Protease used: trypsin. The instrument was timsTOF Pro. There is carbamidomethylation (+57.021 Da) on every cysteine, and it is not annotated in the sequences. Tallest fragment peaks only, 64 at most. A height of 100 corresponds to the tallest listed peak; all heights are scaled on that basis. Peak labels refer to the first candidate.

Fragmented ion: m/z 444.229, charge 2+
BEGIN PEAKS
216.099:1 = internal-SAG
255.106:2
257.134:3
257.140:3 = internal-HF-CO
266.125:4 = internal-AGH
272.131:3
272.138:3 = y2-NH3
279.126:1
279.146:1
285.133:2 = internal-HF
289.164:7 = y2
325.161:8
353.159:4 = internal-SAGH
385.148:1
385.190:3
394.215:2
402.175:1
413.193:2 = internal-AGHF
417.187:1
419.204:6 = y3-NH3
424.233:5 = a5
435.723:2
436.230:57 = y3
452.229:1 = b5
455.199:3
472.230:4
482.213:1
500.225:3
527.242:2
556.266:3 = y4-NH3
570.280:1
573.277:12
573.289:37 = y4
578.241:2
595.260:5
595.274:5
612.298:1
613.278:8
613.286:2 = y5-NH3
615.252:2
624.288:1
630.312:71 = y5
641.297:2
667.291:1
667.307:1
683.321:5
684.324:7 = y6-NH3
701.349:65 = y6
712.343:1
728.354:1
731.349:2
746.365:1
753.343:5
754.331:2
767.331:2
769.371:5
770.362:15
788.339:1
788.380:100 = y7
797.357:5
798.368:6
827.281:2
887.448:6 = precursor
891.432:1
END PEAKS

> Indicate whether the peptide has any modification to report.
No reportable modification.

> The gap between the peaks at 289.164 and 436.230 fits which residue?
Observed 147.066, residue mass 147.068, matched to phenylalanine (F).

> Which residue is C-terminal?
R (arginine).

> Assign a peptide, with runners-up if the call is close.
1. VSAGHFNR - 99%